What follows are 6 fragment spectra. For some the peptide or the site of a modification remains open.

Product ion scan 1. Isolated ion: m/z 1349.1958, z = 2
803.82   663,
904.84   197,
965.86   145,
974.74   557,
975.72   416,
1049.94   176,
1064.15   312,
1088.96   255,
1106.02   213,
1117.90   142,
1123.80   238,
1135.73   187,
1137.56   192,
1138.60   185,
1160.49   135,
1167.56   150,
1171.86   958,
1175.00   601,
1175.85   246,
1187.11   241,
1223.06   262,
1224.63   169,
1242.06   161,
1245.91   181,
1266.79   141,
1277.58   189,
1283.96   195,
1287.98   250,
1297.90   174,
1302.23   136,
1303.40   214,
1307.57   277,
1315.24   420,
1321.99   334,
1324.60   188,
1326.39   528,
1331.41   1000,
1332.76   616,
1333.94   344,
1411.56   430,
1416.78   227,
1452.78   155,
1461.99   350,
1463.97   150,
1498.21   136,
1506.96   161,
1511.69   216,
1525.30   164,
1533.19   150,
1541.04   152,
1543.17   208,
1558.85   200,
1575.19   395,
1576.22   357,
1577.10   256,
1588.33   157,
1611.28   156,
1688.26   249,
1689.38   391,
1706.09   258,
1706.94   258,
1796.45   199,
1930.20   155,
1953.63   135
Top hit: SITTTTYNQILESASIANTLEDALK (very likely)
Formula: C116H193N29O44
Neutral mass: 2696.377 Da
Stretches of unproven order: S1-Y7, N8-Q9, S15-I16, A17-K25
Peak assignments:
mz,ion
974.74,y9
1175.00,y11
1245.91,y12
1332.76,y13
1461.99,y14
1575.19,y15
1688.26,y16
1930.20,y18
965.86,y18(2+)
1123.80,b10
1452.78,b13
1506.96,b14-NH3
1706.09,b16-H2O
975.72,y9+i
1175.85,y11+i
1333.94,y13+i
1576.22,y15+i
1706.94,b16-H2O+i

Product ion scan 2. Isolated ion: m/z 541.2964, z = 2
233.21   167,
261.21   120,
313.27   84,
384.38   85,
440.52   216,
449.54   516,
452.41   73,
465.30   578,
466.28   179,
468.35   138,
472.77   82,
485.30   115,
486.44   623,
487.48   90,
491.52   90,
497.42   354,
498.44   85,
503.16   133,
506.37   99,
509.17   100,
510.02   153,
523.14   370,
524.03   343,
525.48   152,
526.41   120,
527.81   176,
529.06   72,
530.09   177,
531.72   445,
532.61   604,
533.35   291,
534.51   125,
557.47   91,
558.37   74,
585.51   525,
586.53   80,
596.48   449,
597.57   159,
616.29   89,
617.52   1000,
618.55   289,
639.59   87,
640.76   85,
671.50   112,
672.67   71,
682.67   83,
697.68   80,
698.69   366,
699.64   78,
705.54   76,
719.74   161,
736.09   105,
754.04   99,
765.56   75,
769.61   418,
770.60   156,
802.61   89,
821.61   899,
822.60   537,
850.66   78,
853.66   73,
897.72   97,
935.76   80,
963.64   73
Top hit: FLGM[+15.9949]PFVVR (likely)
Neutral mass: 1080.578 Da
Peak assignments:
mz,ion
617.52,y5
821.61,y7
261.21,b2
465.30,b4
233.21,a2
532.61,precursor-H2O(2+)
466.28,b4+i
618.55,y5+i
822.60,y7+i

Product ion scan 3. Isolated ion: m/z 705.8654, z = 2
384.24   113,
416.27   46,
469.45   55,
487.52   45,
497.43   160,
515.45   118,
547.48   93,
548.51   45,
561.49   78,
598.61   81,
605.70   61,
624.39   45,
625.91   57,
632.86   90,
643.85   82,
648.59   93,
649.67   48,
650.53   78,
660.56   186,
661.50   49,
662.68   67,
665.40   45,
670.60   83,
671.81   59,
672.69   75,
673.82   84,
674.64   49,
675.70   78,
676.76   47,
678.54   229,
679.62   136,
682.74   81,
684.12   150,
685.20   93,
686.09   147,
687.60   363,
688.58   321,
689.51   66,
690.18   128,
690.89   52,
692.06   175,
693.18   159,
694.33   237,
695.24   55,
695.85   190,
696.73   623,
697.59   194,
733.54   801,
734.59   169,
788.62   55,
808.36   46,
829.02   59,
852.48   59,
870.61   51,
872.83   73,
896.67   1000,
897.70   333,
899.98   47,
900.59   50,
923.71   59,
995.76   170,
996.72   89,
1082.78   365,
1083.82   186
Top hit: TGGISVYPSTSSVR (very likely)
Formula: C60H99N17O22
Neutral mass: 1409.716 Da
Stretches of unproven order: T1-G3, P8-R14
Peak assignments:
mz,ion
733.54,y7
896.67,y8
995.76,y9
1082.78,y10
598.61,y11(2+)
416.27,b5
515.45,b6
678.54,b7
497.43,b6-H2O
660.56,b7-H2O
487.52,a6
650.53,a7
696.73,precursor-H2O(2+)
661.50,b7-H2O+i
734.59,y7+i
897.70,y8+i
996.72,y9+i
1083.82,y10+i

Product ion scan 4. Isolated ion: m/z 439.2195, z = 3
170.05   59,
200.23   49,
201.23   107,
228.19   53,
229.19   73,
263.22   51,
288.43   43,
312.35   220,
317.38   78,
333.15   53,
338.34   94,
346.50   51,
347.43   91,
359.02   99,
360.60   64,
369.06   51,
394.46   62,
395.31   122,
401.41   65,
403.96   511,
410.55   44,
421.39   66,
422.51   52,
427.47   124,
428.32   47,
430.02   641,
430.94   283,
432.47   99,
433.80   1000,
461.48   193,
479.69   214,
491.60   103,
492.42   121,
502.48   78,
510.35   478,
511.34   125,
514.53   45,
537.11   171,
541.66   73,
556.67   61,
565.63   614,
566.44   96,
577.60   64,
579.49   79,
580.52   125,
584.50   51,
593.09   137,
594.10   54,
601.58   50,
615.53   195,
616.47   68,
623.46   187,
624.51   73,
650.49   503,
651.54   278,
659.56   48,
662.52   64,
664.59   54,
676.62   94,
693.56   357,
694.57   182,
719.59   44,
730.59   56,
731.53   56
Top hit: WGDVAAHFDVAK (near certain)
Formula: C61H86N16O17
Neutral mass: 1314.637 Da
Stretches of unproven order: A6-F8, D9-K12
Peak assignments:
mz,ion
432.47,y4
394.46,y7(2+)
430.02,y8(2+)
479.69,y9(2+)
537.11,y10(2+)
565.63,y11(2+)
359.02,b3 or y6(2+)

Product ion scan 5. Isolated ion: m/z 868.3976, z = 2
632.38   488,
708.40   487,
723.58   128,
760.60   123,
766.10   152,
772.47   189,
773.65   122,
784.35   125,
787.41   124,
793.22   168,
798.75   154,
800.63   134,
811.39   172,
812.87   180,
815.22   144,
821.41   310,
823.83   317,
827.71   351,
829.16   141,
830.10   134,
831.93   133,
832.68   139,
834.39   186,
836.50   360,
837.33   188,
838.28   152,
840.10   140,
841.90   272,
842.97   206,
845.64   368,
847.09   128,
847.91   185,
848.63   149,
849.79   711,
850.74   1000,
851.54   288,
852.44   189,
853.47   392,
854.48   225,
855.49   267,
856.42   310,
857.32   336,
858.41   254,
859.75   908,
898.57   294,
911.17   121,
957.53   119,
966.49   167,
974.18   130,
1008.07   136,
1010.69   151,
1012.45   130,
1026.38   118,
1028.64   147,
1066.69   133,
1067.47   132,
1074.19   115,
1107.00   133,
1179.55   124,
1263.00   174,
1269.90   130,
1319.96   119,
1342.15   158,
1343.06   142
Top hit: QGQDQLNMIEESESK (very likely)
Formula: C69H114N20O30S
Neutral mass: 1734.781 Da
Stretches of unproven order: Q1-Q5, L6-N7, E10-K15
Peak assignments:
mz,ion
708.40,y6
821.41,y7
1179.55,y10
784.35,b7
1028.64,b9
859.75,precursor-H2O(2+)

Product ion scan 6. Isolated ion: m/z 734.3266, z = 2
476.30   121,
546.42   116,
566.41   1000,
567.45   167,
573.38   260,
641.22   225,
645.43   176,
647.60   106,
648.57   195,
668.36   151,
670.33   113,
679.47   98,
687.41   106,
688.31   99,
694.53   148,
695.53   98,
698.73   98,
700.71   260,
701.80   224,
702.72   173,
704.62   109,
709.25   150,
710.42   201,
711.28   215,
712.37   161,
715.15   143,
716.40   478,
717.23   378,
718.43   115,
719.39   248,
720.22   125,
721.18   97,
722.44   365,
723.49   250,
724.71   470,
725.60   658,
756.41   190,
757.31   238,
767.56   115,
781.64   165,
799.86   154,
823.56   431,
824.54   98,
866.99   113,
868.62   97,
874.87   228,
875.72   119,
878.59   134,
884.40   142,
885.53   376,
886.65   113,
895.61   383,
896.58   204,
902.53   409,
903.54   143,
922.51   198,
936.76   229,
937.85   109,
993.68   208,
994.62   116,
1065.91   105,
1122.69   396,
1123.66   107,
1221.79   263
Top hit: M[+15.9949]VVEAVTDMGEDR (near certain)
Formula: C58H98N16O24S2
Neutral mass: 1466.639 Da
Stretches of unproven order: M1-V2, D8-M9, G10-R13
Peak assignments:
mz,ion
476.30,y4
722.44,y6
823.56,y7
922.51,y8
993.68,y9
1122.69,y10
1221.79,y11
546.42,b5
645.43,b6
725.60,precursor-H2O(2+)
824.54,y7+i
994.62,y9+i
1123.66,y10+i

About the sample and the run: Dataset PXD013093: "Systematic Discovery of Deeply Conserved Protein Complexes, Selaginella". Organism: Selaginella moellendorffii. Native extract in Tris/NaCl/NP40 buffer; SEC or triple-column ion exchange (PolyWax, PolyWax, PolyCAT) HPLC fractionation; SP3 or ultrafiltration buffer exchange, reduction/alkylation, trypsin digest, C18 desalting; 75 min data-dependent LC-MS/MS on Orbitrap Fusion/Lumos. Enzymatic digestion was performed using trypsin. The measurements were made on Orbitrap Fusion Lumos. Low-resolution MS/MS; allow 0.5 m/z on fragment masses.